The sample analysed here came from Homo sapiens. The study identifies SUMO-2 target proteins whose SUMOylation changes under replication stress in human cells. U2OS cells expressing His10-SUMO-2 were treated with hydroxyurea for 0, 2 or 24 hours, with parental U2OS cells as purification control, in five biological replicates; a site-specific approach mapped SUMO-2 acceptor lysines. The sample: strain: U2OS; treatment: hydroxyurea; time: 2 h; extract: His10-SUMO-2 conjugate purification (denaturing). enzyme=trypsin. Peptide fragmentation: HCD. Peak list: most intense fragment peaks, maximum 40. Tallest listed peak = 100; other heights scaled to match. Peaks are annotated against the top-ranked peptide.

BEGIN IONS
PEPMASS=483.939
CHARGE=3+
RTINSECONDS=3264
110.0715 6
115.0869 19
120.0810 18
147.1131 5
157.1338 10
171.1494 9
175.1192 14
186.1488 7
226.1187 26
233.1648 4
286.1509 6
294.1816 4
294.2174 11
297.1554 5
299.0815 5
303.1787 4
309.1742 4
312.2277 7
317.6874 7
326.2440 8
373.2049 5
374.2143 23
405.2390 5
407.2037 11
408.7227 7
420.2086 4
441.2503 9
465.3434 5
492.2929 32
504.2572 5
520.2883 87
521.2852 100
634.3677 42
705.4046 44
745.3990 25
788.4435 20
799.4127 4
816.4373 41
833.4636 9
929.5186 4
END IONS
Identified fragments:
ion	m/z
y1	175.1192
y2	303.1787
y3	374.2143
y4	521.2852
y5	634.3677
y5 2+	317.6874
y6	705.4046
y7	833.4636
b3	407.2037
b4	520.2883
b5 2+	309.1742
b6	745.3990
b6 2+	373.2049
b7	816.4373
b7 2+	408.7227
b8	929.5186
y2-NH3	286.1509
y4-NH3	504.2572
b7-NH3	799.4127
a4	492.2929
a7	788.4435
internal PQ	226.1187
internal PQA	297.1554
Imm-F	120.0810
Top hit: RYSIPQAIFAQR
Estimated probability: 99%
Mods: none
Formula: C66H104N20O17
Monoisotopic mass: 1448.7888 Da
Matched intensity: 82%
Bonds covered: 9 of 11
Observed mass: 1448.795 Da
Residues whose order the peaks leave open: R1-S3